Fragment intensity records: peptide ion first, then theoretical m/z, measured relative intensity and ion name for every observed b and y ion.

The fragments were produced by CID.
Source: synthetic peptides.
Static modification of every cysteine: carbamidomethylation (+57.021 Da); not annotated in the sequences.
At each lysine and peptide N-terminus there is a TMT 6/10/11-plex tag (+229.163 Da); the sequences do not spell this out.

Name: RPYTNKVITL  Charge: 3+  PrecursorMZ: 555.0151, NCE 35
193.639;0.024 b1++
233.150;0.195 y2
374.221;0.049 b4++
386.271;0.122 b1
401.784;0.024 y5++
431.243;0.195 b5++
483.324;0.122 b2
509.329;0.024 y7++
609.872;0.390 b6++
639.387;0.146 y9++
646.387;0.073 b3
659.406;1.000 b7++
715.948;0.854 b8++
766.472;0.171 b9++
802.560;0.049 y5
861.478;0.024 b5
916.603;0.024 y6
1277.767;0.024 y9

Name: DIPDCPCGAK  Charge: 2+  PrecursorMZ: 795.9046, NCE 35
345.197;0.500 b1
376.276;0.090 y1
447.313;0.020 y2
458.281;0.360 b2
461.228;0.010 y6++
504.334;0.070 y3
555.334;0.020 b3
567.268;0.040 y8++
623.810;0.040 y9++
664.365;0.050 y4
670.361;0.790 b4
761.418;0.260 y5
830.392;0.130 b5
921.448;0.870 y6
1036.475;0.040 y7
1087.475;0.030 b7
1133.528;1.000 y8
1144.496;0.020 b8
1215.534;0.080 b9
1246.612;0.170 y9

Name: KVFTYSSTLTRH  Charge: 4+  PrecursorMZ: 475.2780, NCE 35
156.077;0.186 y1
156.593;0.017 y2++
263.658;0.068 y4++
312.178;0.051 y2
314.182;0.085 y5++
343.752;0.017 b2++
357.698;0.102 y6++
401.214;0.068 y7++
404.872;0.034 y10+++
413.226;0.508 y3
417.286;0.085 b3++
437.895;0.034 y11+++
467.810;0.424 b4++
526.310;0.373 y4
533.270;0.034 y9++
549.342;0.390 b5++
581.678;1.000 b11+++
587.428;0.068 b1
592.858;0.508 b6++
606.804;0.034 y10++
627.357;0.559 y5
636.374;0.305 b7++
656.338;0.034 y11++
686.897;0.441 b8++
714.389;0.102 y6
743.440;0.051 b9++
793.963;0.034 b10++
801.421;0.034 y7

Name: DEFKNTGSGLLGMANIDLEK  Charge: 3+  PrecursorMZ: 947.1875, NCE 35
345.197;0.070 b1
376.276;0.250 y1
474.240;0.050 b2
480.782;0.020 y6++
489.787;0.080 b4++
505.318;0.100 y2
546.808;0.050 b5++
581.821;0.020 y8++
597.332;0.030 b6++
618.402;0.440 y3
621.308;0.030 b3
625.843;0.060 b7++
666.873;0.020 y10++
669.359;0.100 b8++
697.869;0.460 b9++
723.415;0.020 y11++
733.429;0.480 y4
751.926;0.060 y12++
754.411;0.800 b10++
795.442;0.020 y13++
810.953;1.000 b11++
823.953;0.040 y14++
839.464;0.880 b12++
846.513;0.190 y5
874.477;0.040 y15++
904.984;0.740 b13++
931.498;0.040 y16++
960.556;0.200 y6
978.566;0.040 b4
997.524;0.620 b15++
1031.593;0.360 y7
1054.067;0.510 b16++
1092.609;0.030 b5
1110.127;0.110 y17++
1111.580;0.610 b17++
1162.634;0.100 y8
1168.122;0.110 b18++
1183.661;0.110 y18++
1193.657;0.030 b6
1219.655;0.520 y9
1232.643;0.250 b19++
1248.183;0.060 y19++
1250.678;0.020 b7
1332.740;0.220 y10
1337.710;0.040 b8
1394.732;0.020 b9
1445.823;0.020 y11
1502.845;0.020 y12
1507.816;0.040 b10
1620.900;0.060 b11
1646.898;0.020 y14
1861.989;0.010 y16

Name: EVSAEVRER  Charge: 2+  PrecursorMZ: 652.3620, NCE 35
304.162;0.107 y2
359.213;0.357 b1
458.281;0.179 b2
460.263;0.036 y3
473.259;0.214 y8++
500.785;0.286 b7++
545.313;0.143 b3
559.331;0.464 y4
565.306;0.857 b8++
616.350;0.250 b4
688.374;0.036 y5
745.393;0.857 b5
759.411;0.071 y6
844.461;0.143 b6
846.443;0.143 y7
945.511;0.286 y8
1000.562;0.322 b7
1129.605;1.000 b8

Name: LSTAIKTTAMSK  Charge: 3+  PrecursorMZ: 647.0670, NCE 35
343.254;0.180 b1
376.276;0.220 y1
430.286;0.090 b2
434.244;0.020 y6++
463.308;0.270 y2
531.334;0.140 b3
536.860;0.500 b6++
587.384;0.450 b7++
594.348;0.340 y3
602.371;0.240 b4
612.873;0.160 y7++
665.385;0.330 y4
669.415;0.210 y8++
673.426;0.440 b9++
704.934;0.250 y9++
715.455;0.170 b5
738.947;0.260 b10++
755.457;0.220 y10++
766.433;0.280 y5
782.463;0.180 b11++
798.973;1.000 y11++
867.481;0.270 y6
1173.761;0.020 b7
1224.739;0.020 y7
1345.846;0.010 b9

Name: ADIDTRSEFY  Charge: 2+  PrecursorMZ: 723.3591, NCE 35
301.207;0.020 b1
329.150;0.020 y2
416.234;0.170 b2
451.251;0.030 b6++
494.767;0.020 b7++
515.746;0.010 y8++
529.318;0.030 b3
545.224;0.030 y4
559.288;0.120 b8++
632.822;0.200 b9++
644.345;1.000 b4
701.325;0.070 y5
745.393;0.020 b5
802.373;0.990 y6
917.400;0.030 y7
1030.484;0.120 y8
1145.511;0.020 y9

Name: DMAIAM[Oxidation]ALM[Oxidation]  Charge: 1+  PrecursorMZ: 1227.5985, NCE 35
345.197;0.020 b1
476.238;0.070 b2
547.275;0.190 b3
660.359;0.350 b4
731.396;0.340 b5
878.431;0.270 b6
883.409;0.040 y8
949.468;0.490 b7
1062.552;1.000 b8

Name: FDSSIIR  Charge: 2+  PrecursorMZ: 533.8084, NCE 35
175.119;0.160 y1
288.203;0.020 y2
377.239;0.070 b1
401.287;0.020 y3
488.319;0.030 y4
492.266;0.970 b2
575.351;1.000 y5
579.298;0.030 b3
666.330;0.230 b4
690.378;0.140 y6
779.414;0.680 b5
892.498;0.440 b6